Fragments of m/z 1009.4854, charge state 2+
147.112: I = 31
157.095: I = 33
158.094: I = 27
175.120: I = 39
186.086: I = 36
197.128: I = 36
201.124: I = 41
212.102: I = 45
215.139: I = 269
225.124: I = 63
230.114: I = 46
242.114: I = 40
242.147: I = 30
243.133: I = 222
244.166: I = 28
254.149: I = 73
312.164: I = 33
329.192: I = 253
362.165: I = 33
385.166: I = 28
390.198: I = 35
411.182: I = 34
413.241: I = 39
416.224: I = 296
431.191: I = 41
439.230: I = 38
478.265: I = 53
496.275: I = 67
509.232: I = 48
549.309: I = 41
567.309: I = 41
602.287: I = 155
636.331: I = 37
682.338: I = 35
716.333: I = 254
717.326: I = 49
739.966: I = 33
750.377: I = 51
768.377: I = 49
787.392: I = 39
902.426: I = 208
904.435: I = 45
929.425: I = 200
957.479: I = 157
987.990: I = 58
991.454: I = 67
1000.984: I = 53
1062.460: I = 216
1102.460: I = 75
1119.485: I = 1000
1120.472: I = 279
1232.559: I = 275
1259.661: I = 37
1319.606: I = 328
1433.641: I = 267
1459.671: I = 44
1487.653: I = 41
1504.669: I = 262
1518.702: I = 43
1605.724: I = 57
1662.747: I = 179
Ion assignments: none made
Candidate: no reliable match
Observed mass: 2016.956 Da

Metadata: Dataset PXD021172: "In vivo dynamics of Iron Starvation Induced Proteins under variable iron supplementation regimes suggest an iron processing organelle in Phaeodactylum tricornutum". The sample was obtained from Phaeodactylum tricornutum. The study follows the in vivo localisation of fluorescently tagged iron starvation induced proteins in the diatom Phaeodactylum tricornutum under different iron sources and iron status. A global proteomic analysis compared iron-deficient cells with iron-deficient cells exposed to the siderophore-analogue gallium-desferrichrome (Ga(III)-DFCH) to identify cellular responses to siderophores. Proteolytic enzyme: trypsin. The data come from Q Exactive Plus.